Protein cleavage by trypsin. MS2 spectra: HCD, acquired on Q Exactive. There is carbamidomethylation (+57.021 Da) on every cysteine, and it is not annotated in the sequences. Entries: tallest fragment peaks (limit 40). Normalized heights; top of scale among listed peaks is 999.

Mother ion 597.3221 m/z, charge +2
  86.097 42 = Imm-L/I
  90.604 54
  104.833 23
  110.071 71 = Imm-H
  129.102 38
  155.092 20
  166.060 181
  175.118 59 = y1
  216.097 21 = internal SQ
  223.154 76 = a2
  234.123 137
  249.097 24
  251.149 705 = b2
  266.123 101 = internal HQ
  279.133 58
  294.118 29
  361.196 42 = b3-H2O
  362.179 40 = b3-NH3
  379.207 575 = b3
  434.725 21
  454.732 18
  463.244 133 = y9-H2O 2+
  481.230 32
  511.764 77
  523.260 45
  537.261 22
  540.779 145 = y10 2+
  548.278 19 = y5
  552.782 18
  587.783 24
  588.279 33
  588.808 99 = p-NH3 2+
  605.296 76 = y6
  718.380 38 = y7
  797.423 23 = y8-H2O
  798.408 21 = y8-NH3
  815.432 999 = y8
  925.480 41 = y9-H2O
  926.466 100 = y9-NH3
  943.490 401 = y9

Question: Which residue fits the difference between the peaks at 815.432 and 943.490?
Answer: The residue matching the gap of 128.058 is glutamine (Q), residue mass 128.059.

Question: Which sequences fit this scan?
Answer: IHQPLGGTSQR (99%)

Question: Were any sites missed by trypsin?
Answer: No missed cleavages.

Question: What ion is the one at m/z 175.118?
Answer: Assignment for m/z 175.118: y1, i.e. the last residue (R), charge 1+.

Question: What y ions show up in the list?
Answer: y1, y5, y6, y7, y8, y9 and y10.

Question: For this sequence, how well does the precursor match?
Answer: Referenced to the computed m/z of 597.3229, the error is -1.4 ppm.